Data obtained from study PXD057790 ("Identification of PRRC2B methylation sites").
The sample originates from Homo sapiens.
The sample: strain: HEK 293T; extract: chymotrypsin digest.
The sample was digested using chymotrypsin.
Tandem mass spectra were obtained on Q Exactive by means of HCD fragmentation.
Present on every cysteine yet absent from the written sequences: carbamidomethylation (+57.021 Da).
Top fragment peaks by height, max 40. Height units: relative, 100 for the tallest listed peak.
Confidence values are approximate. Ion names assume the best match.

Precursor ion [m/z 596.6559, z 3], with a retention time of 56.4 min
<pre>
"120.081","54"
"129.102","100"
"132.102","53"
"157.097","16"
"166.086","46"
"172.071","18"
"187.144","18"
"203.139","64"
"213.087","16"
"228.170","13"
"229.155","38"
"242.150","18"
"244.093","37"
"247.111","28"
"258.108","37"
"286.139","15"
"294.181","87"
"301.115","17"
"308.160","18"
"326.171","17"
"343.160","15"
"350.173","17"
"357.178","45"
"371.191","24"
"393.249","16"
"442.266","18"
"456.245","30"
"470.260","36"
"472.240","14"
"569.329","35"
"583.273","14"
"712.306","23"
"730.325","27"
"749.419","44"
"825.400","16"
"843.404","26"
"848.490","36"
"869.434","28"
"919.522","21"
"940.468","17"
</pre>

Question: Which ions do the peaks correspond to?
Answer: y1+ +F 166.086 | y2+ +K 294.181 | y3+ +V 393.249 | y6+ +DQL 749.419 | y7+ +V 848.490 | y8+ +A 919.522 | b2+ +VG 157.097 | b3+ +E 286.139 | b4+ +A 357.178 | b5+ +L 470.260 | b6+ +V 569.329 | b9+ +GNE 869.434 | b10+ +A 940.468 | a2+ 129.102 | a5+ 442.266 | internal GN 172.071 | internal VK 228.170 | internal QL 242.150 | internal NE 244.093 | internal GEA 258.108 | internal GNE 301.115 | internal VDQ 343.160 | internal GEAL 371.191 | internal VDQL 456.245 | imm. F 120.081

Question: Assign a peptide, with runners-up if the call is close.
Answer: VGEALVGNEAVDQLVKF
Posterior probability: 99%

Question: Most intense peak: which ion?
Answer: Ion: a2+. m/z: 129.102. Corresponds to the first 2 residues (VG), charge 1+, minus CO.

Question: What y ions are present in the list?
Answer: y1, y2, y3, y6, y7 and y8.